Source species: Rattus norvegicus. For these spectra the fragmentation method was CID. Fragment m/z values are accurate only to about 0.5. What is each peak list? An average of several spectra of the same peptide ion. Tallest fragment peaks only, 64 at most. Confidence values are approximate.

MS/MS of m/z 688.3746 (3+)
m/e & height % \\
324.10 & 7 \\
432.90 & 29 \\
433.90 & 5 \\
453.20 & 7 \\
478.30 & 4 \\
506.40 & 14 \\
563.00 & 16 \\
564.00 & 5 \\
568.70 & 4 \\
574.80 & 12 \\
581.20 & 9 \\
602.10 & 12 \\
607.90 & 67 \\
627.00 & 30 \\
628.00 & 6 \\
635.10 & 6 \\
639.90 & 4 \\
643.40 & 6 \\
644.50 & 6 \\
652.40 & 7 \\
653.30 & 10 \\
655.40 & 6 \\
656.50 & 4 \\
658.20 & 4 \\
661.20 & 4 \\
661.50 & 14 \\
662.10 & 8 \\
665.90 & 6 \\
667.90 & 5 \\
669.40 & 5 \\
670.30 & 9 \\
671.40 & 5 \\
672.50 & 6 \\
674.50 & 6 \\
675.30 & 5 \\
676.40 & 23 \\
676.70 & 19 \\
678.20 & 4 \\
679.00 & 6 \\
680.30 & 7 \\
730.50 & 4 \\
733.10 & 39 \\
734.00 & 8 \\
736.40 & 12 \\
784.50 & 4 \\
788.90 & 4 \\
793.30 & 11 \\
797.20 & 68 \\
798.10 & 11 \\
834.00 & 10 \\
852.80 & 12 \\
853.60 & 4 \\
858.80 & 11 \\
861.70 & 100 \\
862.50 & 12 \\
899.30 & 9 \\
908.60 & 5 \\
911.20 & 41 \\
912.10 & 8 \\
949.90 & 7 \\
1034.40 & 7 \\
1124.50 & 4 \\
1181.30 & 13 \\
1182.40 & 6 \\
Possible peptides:
* EIVEQVIQLFKEEVMTK - 0.99
Modifications: none; Calculated monoisotopic mass: 2062.1020 Da; Share of listed intensity explained: 61%; Bonds covered: 11 of 16
Peaks accounted for:
324.10	b3-H2O+
432.90	y7++
453.20	b4-H2O+
478.30	y4+
506.40	y8++
563.00	y9++
574.80	y14+++
581.20	b5-H2O+
607.90	y15+++
627.00	y10++
670.30	a6+
680.30	b6-H2O+
733.10	y12++
736.40	y6+
793.30	b13++ or b7-H2O+
797.20	y13++
834.00	b14-H2O++
861.70	y14++
908.60	b15++
911.20	y15++
1124.50	y9+